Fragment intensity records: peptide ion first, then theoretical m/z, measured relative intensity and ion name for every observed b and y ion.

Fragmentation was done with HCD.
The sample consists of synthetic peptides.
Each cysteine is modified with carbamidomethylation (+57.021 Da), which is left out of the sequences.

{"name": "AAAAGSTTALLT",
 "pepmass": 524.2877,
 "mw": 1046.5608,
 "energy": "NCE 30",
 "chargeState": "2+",
 "peak_mz": [120.066, 143.081, 214.119, 233.150, 285.156, 342.177, 530.257, 631.305, 702.342, 815.426, 928.510],
 "intensity": [999, 616, 575, 639, 174, 53, 29, 154, 497, 352, 42],
 "ion": ["y1", "b2", "b3", "y2", "b4", "b5", "b7", "b8", "b9", "b10", "b11"]}

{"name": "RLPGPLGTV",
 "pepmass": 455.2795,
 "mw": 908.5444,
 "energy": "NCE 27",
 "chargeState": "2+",
 "peak_mz": [118.086, 219.134, 261.163, 270.192, 276.155, 317.705, 346.216, 396.740, 424.267, 486.292, 634.404, 640.366, 691.425, 792.473],
 "intensity": [340, 291, 167, 406, 93, 72, 229, 248, 366, 35, 999, 258, 784, 502],
 "ion": ["y1", "y2", "b5²⁺", "b2", "y3", "b6²⁺", "b7²⁺", "b8²⁺", "b4", "y5", "b6", "y7", "b7", "b8"]}

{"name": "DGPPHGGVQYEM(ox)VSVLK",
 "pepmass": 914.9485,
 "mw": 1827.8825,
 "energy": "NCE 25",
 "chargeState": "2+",
 "peak_mz": [147.113, 260.197, 446.297, 504.220, 561.242, 618.263, 642.769, 663.342, 717.331, 735.820, 785.354, 828.924, 841.896, 845.390, 857.435, 1137.496, 1325.677],
 "intensity": [94, 111, 69, 58, 50, 35, 31, 42, 45, 53, 46, 369, 73, 41, 999, 47, 74],
 "ion": ["y1", "y2", "y4", "b5", "b6", "b7", "b12²⁺", "y12²⁺", "b8", "b14²⁺", "b15²⁺", "y15²⁺", "b16²⁺", "b9", "y16²⁺", "b11", "y12"]}

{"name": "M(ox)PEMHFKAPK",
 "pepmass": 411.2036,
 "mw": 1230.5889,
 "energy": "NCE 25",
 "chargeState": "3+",
 "peak_mz": [147.113, 244.166, 245.095, 295.687, 315.203, 321.622, 364.216, 374.138, 429.736, 443.298, 459.204, 494.258, 505.179, 542.784, 590.366, 642.237, 727.425, 858.465],
 "intensity": [140, 279, 27, 114, 161, 31, 65, 12, 145, 110, 9, 187, 12, 999, 145, 42, 65, 45],
 "ion": ["y1", "y2", "b2", "y5²⁺", "y3", "b5²⁺", "y6²⁺", "b3", "y7²⁺", "y4", "b7²⁺", "y8²⁺", "b4", "y9²⁺", "y5", "b5", "y6", "y7"]}

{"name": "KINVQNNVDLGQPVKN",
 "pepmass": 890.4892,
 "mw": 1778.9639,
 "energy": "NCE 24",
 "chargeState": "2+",
 "peak_mz": [242.186, 261.156, 356.229, 455.298, 457.277, 583.356, 585.336, 642.357, 662.354, 697.399, 710.881, 755.441, 760.415, 769.900, 811.442, 824.462, 826.442, 870.468, 910.510, 969.536, 1025.537, 1083.579, 1138.621, 1195.643, 1197.622, 1323.702, 1325.681, 1519.823, 1538.792],
 "intensity": [49, 365, 64, 157, 999, 85, 42, 239, 67, 56, 75, 466, 61, 84, 52, 138, 164, 182, 157, 40, 436, 79, 200, 70, 198, 579, 204, 78, 60],
 "ion": ["b2", "y2", "b3", "b4", "y4", "b5", "y5", "y6", "b12²⁺", "b6", "b13²⁺", "y7", "b14²⁺", "y14²⁺", "b7", "b15²⁺", "y15²⁺", "y8", "b8", "y9", "b9", "y10", "b10", "b11", "y11", "b12", "y12", "b14", "y14"]}

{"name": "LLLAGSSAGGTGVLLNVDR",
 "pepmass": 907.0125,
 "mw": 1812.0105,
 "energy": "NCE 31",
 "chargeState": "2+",
 "peak_mz": [175.119, 227.175, 290.146, 340.259, 389.214, 411.297, 468.318, 503.257, 555.350, 586.325, 616.341, 629.841, 642.382, 701.868, 713.419, 729.425, 737.386, 770.441, 793.928, 828.494, 885.515, 928.510, 985.531, 986.563, 1043.584, 1084.600, 1100.606, 1171.643, 1197.684, 1258.675, 1345.707, 1402.729, 1473.766, 1586.850],
 "intensity": [237, 999, 150, 488, 109, 112, 54, 331, 48, 13, 212, 9, 22, 11, 32, 282, 31, 15, 49, 47, 254, 11, 11, 120, 222, 27, 686, 323, 10, 309, 185, 465, 267, 75],
 "ion": ["y1", "b2", "y2", "b3", "y3", "b4", "b5", "y4", "b6", "y12²⁺", "y5", "y13²⁺", "b7", "y15²⁺", "b8", "y6", "y16²⁺", "b9", "y17²⁺", "y7", "y8", "b11", "b12", "y9", "y10", "b13", "y11", "y12", "b14", "y13", "y14", "y15", "y16", "y17"]}

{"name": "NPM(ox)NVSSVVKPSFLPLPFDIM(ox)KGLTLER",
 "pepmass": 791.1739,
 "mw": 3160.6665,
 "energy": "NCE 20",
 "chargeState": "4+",
 "peak_mz": [175.119, 212.103, 359.138, 473.181, 482.268, 536.776, 538.810, 549.304, 572.250, 688.399, 697.383, 718.384, 740.082, 758.895, 773.104, 774.926, 806.127, 823.453, 825.432, 835.138, 844.439, 863.963, 864.149, 897.171, 935.186, 944.451, 953.511, 963.529, 984.198, 996.526, 1043.537, 1045.571, 1072.546],
 "intensity": [151, 113, 133, 77, 74, 80, 136, 137, 180, 141, 386, 382, 184, 185, 153, 70, 71, 999, 78, 147, 88, 107, 621, 176, 165, 355, 118, 86, 222, 80, 67, 594, 86],
 "ion": ["y1", "b2", "b3", "b4", "y8²⁺", "b10²⁺", "y9²⁺", "y14³⁺", "b5", "y6", "y18³⁺", "y12²⁺", "y19³⁺", "b14²⁺", "y20³⁺", "y13²⁺", "y21³⁺", "y14²⁺", "b22³⁺", "y22³⁺", "b23³⁺", "b16²⁺", "y23³⁺", "y24³⁺", "y25³⁺", "b9", "b26³⁺", "y8", "y26³⁺", "b27³⁺", "b19²⁺", "y18²⁺", "b10"]}

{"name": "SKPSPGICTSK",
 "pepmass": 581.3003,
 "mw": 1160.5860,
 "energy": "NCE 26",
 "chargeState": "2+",
 "peak_mz": [147.113, 216.134, 313.187, 381.694, 464.731, 473.737, 495.223, 537.784, 762.381, 849.413, 928.456, 946.466],
 "intensity": [21, 535, 15, 62, 23, 574, 33, 33, 157, 51, 33, 999],
 "ion": ["y1", "b2", "b3", "y7²⁺", "b9²⁺", "y9²⁺", "y4", "y10²⁺", "y7", "y8", "b9", "y9"]}

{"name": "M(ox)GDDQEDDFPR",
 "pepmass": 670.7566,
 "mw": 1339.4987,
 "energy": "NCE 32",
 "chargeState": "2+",
 "peak_mz": [175.119, 205.064, 272.172, 320.091, 419.240, 435.118, 453.701, 534.267, 563.177, 649.294, 692.219, 778.337, 807.246, 906.395, 922.273, 1021.422, 1136.449, 1193.471],
 "intensity": [297, 468, 955, 278, 999, 264, 12, 604, 61, 832, 17, 927, 14, 532, 45, 683, 389, 413],
 "ion": ["y1", "b2", "y2", "b3", "y3", "b4", "y7²⁺", "y4", "b5", "y5", "b6", "y6", "b7", "y7", "b8", "y8", "y9", "y10"]}

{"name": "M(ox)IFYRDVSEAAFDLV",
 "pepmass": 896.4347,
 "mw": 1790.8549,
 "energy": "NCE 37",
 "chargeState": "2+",
 "peak_mz": [118.086, 231.170, 261.127, 408.195, 471.231, 514.747, 579.268, 614.787, 842.387, 941.455, 1028.487, 1065.510, 1157.530, 1228.567, 1299.604, 1561.699],
 "intensity": [110, 704, 834, 491, 364, 352, 596, 355, 536, 571, 401, 515, 999, 705, 643, 198],
 "ion": ["y1", "y2", "b2", "b3", "b7²⁺", "b8²⁺", "b9²⁺", "b10²⁺", "b6", "b7", "b8", "y10", "b9", "b10", "b11", "b13"]}

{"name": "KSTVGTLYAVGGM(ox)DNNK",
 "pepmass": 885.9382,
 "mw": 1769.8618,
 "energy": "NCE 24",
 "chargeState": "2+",
 "peak_mz": [147.113, 216.134, 261.156, 317.182, 375.199, 416.250, 473.272, 490.226, 574.320, 687.404, 694.282, 751.304, 778.375, 812.885, 821.891, 850.372, 850.467, 921.409, 1020.572, 1077.594, 1084.473, 1134.615, 1197.557, 1281.651, 1298.604, 1355.626, 1396.678, 1454.694, 1510.721, 1555.742, 1624.764, 1642.774],
 "intensity": [75, 90, 151, 102, 187, 268, 95, 58, 103, 446, 171, 999, 66, 100, 200, 235, 221, 430, 781, 157, 713, 68, 230, 69, 132, 523, 203, 154, 50, 89, 64, 149],
 "ion": ["y1", "b2", "y2", "b3", "y3", "b4", "b5", "y4", "b6", "b7", "y6", "y7", "y15²⁺", "b16²⁺", "y16²⁺", "y8", "b8", "y9", "b10", "b11", "y10", "b12", "y11", "b13", "y12", "y13", "b14", "y14", "b15", "y15", "b16", "y16"]}

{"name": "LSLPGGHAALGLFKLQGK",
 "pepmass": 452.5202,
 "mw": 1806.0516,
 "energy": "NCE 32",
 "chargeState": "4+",
 "peak_mz": [147.113, 201.123, 204.134, 287.190, 332.193, 360.724, 417.266, 428.259, 445.277, 445.777, 447.266, 454.935, 466.273, 492.629, 498.624, 502.319, 525.303, 536.319, 537.837, 573.356, 573.372, 641.885, 670.396, 681.898, 698.907, 720.440, 738.440, 747.433, 833.524, 890.546, 974.542, 1003.630, 1074.667, 1145.704],
 "intensity": [25, 182, 78, 15, 53, 64, 23, 26, 123, 59, 31, 3, 71, 28, 999, 41, 13, 31, 25, 141, 141, 35, 39, 4, 150, 135, 26, 319, 25, 118, 3, 43, 38, 31],
 "ion": ["y1", "b2", "y2", "y5²⁺", "y3", "y6²⁺", "y7²⁺", "y12³⁺", "y4", "y8²⁺", "y13³⁺", "b14³⁺", "y14³⁺", "b15³⁺", "y15³⁺", "y9²⁺", "b6", "y16³⁺", "y10²⁺", "y11²⁺", "y5", "y12²⁺", "y13²⁺", "b14²⁺", "y14²⁺", "y6", "b15²⁺", "y15²⁺", "y7", "y8", "b11", "y9", "y10", "y11"]}

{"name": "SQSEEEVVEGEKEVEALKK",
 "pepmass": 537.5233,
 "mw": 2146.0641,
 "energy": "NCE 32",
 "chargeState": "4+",
 "peak_mz": [130.102, 147.113, 216.098, 275.208, 303.130, 388.292, 432.173, 453.589, 459.329, 472.792, 561.215, 565.824, 588.372, 630.346, 644.665, 679.880, 687.440, 690.258, 729.414, 789.326, 793.935, 816.483, 858.457, 1130.642],
 "intensity": [23, 240, 398, 156, 28, 63, 33, 132, 114, 72, 91, 662, 108, 985, 55, 999, 59, 229, 325, 115, 148, 121, 385, 54],
 "ion": ["y3³⁺", "y1", "b2", "y2", "b3", "y3", "b4", "y12³⁺", "y4", "y8²⁺", "b5", "y10²⁺", "y5", "y11²⁺", "y17³⁺", "y12²⁺", "y6", "b6", "y13²⁺", "b7", "y14²⁺", "y7", "y15²⁺", "y10"]}

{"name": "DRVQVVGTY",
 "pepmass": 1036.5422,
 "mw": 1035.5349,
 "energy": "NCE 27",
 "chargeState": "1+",
 "peak_mz": [272.135, 371.204, 697.399, 754.421, 855.468, 921.515],
 "intensity": [58, 72, 76, 42, 105, 999],
 "ion": ["b2", "b3", "b6", "b7", "b8", "y8"]}